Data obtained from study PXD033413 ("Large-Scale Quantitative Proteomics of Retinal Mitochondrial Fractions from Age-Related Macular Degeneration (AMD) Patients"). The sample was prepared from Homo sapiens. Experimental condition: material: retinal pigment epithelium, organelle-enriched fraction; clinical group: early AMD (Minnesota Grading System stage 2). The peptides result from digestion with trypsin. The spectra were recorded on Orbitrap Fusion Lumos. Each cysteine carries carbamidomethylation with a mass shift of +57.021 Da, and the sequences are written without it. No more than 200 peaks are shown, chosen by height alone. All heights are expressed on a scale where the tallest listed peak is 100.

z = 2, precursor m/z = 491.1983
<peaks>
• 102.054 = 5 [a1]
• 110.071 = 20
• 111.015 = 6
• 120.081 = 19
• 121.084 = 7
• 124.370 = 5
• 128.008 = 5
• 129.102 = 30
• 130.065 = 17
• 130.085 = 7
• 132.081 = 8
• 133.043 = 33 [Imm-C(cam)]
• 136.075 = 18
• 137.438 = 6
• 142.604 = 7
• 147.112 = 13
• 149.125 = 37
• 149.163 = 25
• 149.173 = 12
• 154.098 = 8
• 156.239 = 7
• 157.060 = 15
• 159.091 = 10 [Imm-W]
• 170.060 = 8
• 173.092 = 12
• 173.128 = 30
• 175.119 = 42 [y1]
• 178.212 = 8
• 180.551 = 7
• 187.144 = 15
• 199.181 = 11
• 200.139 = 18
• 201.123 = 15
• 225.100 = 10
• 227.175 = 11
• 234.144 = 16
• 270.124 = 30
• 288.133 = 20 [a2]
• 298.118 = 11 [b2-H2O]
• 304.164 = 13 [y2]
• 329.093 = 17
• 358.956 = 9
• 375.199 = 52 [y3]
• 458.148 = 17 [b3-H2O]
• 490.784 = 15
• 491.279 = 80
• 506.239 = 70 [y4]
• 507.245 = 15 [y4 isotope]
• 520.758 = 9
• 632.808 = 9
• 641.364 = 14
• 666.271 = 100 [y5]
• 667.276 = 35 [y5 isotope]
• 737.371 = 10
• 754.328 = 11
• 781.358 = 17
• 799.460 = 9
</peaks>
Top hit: EWCMAER (0.99)
Modified residues: only the fixed ones | Formula: C40H60N12O13S2 | Monoisotopic mass: 980.3844 Da | Mass error: -2.4 ppm | Share of listed intensity explained: 39% | Bond coverage: 5 of 6 | From protein: Vacuolar protein sorting-associated protein 53 homolog (VPS53, Q5VIR6) | Position in protein: 309-315 | Protein's organism: Homo sapiens | Observed mass: 980.382 Da | Order not shown by the fragments: E1-W2